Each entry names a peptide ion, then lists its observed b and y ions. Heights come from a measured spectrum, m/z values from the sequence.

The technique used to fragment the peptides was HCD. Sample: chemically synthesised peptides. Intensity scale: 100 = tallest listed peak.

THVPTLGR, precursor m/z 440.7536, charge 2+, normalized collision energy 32
642.393 36% [y6]
543.325 100% [y5]
446.272 2% [y4]
390.230 3% [y7++]
345.224 1% [y3]
338.182 29% [b3]
272.166 2% [y5++]
239.114 79% [b2]
232.140 1% [y2]
175.119 11% [y1]

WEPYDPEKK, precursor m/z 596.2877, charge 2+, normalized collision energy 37
1005.489 2% [y8]
876.446 54% [y7]
779.393 13% [y6]
616.330 15% [y5]
501.303 100% [y4]
438.727 14% [y7++]
404.250 4% [y3]
316.129 16% [b2]
275.208 30% [y2]
147.113 9% [y1]

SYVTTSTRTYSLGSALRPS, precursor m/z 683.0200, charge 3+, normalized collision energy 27
1247.590 3% [b11]
1160.558 3% [b10]
997.495 5% [b9]
922.979 7% [b17++]
898.979 62% [y17++]
887.495 9% [y9]
849.444 100% [y16++]
800.462 3% [y8]
798.921 40% [y15++]
748.397 29% [y14++]
704.881 7% [y13++]
687.378 29% [y7]
630.357 15% [y6]
543.325 3% [y5]
472.288 8% [y4]
451.219 5% [b4]
400.735 2% [y8++]
359.204 3% [y3]
350.171 13% [b3]
251.103 45% [b2]
203.103 29% [y2]
106.050 4% [y1]

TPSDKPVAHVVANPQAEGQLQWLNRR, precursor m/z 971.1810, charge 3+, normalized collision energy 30
1357.218 7% [y24++]
1313.702 3% [y23++]
1256.188 5% [y22++]
1192.141 100% [y21++]
1170.649 1% [y9]
1143.614 6% [y20++]
1094.080 14% [y19++]
1058.562 22% [y18++]
1032.547 3% [b10]
990.032 14% [y17++]
940.498 12% [y16++]
933.479 3% [b9]
890.964 8% [y15++]
855.445 3% [y14++]
798.424 7% [y13++]
796.420 6% [b8]
725.383 1% [b7]
585.828 6% [y9++]
529.262 24% [b5]
401.167 16% [b4]
286.140 2% [b3]
199.108 9% [b2]
175.119 1% [y1]

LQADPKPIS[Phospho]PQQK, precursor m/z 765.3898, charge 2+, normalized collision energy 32
1102.566 64% [y9]
877.418 47% [y7]
653.362 9% [b6]
551.786 27% [y9++]
500.283 72% [y4]
428.214 51% [b4]
313.187 19% [b3]
275.171 23% [y2]
242.150 100% [b2]
147.113 13% [y1]